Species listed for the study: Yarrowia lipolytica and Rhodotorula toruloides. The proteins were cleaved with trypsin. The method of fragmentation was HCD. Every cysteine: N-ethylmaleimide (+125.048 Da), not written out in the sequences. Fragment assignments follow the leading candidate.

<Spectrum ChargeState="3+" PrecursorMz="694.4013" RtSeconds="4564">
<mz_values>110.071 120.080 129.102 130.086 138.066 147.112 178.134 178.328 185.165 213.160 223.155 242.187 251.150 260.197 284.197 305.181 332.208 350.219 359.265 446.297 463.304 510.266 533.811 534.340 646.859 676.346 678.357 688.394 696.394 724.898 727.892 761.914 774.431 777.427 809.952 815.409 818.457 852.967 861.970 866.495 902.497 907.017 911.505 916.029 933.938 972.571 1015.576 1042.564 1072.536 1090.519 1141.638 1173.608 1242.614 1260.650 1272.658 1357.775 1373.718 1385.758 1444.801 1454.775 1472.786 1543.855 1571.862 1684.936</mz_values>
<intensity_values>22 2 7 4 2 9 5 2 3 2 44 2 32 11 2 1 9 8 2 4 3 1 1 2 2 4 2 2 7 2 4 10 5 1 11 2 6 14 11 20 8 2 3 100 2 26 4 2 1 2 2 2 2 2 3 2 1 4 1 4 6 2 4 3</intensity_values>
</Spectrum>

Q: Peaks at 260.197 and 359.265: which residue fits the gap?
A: Delta = 99.068; match: valine (V) (residue mass 99.068).

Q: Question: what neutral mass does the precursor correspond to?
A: 2080.182 Da. Working: subtract the proton mass 1.00728 from the m/z, then multiply by 3.

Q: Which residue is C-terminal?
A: Residue: lysine (K).

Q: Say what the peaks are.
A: 110.071: imm(H); 129.102: y1-H2O; 130.086: y1-NH3; 147.112: y1; 185.165: int(IV-CO); 213.160: int(IV); 223.155: a2; 242.187: y2-H2O; 251.150: b2; 260.197: y2; 284.197: int(VLA); 332.208: b3-H2O; 350.219: b3; 359.265: y3; 446.297: y4; 463.304: b4; 533.811: b9^2; 534.340: b5; 646.859: b11^2; 688.394: parent-H2O^3; 696.394: b12^2; 724.898: y12^2; 761.914: b13^2; 774.431: y13^2; 809.952: y14^2; 818.457: b14^2; 852.967: b15-H2O^2; 861.970: b15^2; 866.495: y15^2; 902.497: b16-H2O^2; 907.017: y16-H2O^2; 911.505: b16^2; 916.029: y16^2; 972.571: y17^2; 1015.576: y9

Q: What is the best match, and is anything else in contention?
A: HIVLAVNYRPEVMISVLK [99%]

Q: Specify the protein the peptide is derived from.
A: mannose-1-phosphate guanylyltransferase (Rt10032_c09g3960, A0A511KHU6, Rhodotorula toruloides), residues 189 to 206; number of other genes with the same peptide: 1.